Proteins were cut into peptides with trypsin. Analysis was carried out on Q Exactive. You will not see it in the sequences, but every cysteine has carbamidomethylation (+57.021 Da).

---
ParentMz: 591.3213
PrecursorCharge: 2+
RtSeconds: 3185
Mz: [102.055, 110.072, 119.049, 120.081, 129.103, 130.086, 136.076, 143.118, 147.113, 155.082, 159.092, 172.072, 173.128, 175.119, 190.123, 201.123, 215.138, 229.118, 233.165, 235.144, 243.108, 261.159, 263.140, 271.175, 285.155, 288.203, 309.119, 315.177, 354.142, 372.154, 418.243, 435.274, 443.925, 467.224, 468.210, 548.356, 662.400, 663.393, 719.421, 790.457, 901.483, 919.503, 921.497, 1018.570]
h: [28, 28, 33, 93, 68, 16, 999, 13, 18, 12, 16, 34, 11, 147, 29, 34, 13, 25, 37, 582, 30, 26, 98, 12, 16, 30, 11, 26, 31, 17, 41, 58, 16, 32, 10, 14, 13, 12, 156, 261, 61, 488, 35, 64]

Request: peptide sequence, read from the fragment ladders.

At charge 2+, a precursor m/z of 591.3213 gives a neutral mass of 1180.628 Da.

y ions read from the C-terminal end; the starting point is water plus a proton (19.018):
y1 175.119: +156.101 = R
y2 288.203: +113.084 = L/I
y3 435.274: +147.071 = F
y4 548.356: +113.082 = L/I
y5 662.400: +114.044 = N
y6 719.421: +57.021 = G
y7 790.457: +71.036 = A
y8 919.503: +129.046 = E
y9 1018.570: +99.067 = V
From the final y ion to the full peptide (MH+): 163.07 = Y

matched_peptide = YVEAGNIFLR; calculated_mass = 1180.624 Da. These steps cannot tell L from I.

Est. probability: 0.99
Identified fragments: 102.055 immonium E; 120.081 immonium F; 136.076 immonium Y; 172.072 internal GN; 175.119 y1; 201.123 internal VE-CO; 229.118 internal VE; 233.165 internal IF-CO; 235.144 a2; 243.108 internal AGN; 261.159 internal IF; 263.140 b2; 271.175 y2-NH3; 285.155 internal GNI; 288.203 y2; 372.154 internal EAGN; 418.243 y3-NH3; 435.274 y3; 548.356 y4; 662.400 y5; 719.421 y6; 790.457 y7; 901.483 y8-H2O; 919.503 y8; 1018.570 y9